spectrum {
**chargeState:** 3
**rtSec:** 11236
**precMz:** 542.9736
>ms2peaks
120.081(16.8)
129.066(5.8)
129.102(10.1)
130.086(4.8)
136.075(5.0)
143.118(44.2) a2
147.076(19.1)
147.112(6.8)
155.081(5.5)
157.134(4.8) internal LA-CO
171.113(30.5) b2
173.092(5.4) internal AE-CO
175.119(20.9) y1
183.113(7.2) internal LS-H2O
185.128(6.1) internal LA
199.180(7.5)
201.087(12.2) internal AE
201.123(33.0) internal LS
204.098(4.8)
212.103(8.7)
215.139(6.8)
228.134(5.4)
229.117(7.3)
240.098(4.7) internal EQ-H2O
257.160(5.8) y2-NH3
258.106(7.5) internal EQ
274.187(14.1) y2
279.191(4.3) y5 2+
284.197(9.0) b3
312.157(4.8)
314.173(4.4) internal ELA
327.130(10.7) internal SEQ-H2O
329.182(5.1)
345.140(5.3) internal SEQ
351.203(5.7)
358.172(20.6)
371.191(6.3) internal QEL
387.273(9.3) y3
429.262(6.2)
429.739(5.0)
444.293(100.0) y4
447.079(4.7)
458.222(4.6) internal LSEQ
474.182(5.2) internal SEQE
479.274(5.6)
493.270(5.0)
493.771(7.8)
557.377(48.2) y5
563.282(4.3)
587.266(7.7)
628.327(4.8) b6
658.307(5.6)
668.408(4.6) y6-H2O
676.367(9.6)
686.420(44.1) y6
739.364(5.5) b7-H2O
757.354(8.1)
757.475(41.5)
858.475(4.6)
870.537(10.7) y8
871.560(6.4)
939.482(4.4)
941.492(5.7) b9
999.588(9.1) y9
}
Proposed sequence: AVLSEQELAELGIVR
Est. probability: 99%
Formula: C71H123N19O24
Matched intensity: 64%
Bond coverage: 10 of 14
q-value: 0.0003
Measured neutral mass: 1625.899 Da
Order not fixed by the main ion series: A1-V2, S4-Q6, L8-A9

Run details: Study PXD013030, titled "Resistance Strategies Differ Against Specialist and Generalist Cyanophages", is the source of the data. Digest: trypsin. Acquisition details: instrument Q Exactive, fragmentation HCD.